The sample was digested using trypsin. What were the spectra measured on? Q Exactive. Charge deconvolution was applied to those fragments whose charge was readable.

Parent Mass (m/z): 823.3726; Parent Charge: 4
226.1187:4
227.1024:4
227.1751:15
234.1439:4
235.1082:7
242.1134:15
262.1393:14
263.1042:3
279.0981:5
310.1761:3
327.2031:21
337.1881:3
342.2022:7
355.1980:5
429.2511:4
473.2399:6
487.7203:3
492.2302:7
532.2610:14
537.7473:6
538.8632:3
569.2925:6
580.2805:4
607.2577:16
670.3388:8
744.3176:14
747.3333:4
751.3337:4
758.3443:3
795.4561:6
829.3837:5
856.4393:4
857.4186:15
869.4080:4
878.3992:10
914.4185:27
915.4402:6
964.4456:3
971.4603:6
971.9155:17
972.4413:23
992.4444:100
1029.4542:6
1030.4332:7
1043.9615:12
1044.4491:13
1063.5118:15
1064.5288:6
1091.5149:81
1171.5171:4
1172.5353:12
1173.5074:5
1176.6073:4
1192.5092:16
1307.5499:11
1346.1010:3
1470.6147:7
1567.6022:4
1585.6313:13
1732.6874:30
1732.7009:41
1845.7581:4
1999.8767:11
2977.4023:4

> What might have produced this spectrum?
YASERN(+0.98)GVNVISGPIFDYDYDGLHDTEDK, probability 90%

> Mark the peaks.
  235.1082 b2+
  242.1134 int SGP
  262.1393 y2+
  263.1042 int FD
  279.0981 int DY
  327.2031 int NVI
  355.1980 int ISGP
  473.2399 int PIFD
  487.7203 b9-H2O++
  492.2302 y4+
  537.7473 b10-NH3++
  607.2577 y5+
  744.3176 y6+
  751.3337 int PIFDYD
  878.3992 b8+
  914.4185 y8+
  964.4456 a9+
  971.9155 y16++
  992.4444 b9+
  1029.4542 y9+
  1043.9615 y18++
  1063.5118 a10+
  1091.5149 b10+
  1192.5092 y10+
  1307.5499 y11+
  1470.6147 y12+
  1567.6022 y13-H2O+
  1585.6313 y13+
  1732.7009 y14+
  1845.7581 y15+
  1999.8767 y17+

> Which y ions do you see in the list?
y2, y4, y5, y6, y8, y9, y10, y11, y12, y13, y14, y15, y16, y17 and y18.

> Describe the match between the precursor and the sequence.
Taking 823.3745 as the calculated m/z, the error equals -2.3 ppm.

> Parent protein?
Autotaxin (ENPP2, Q13822), residues 724 to 752.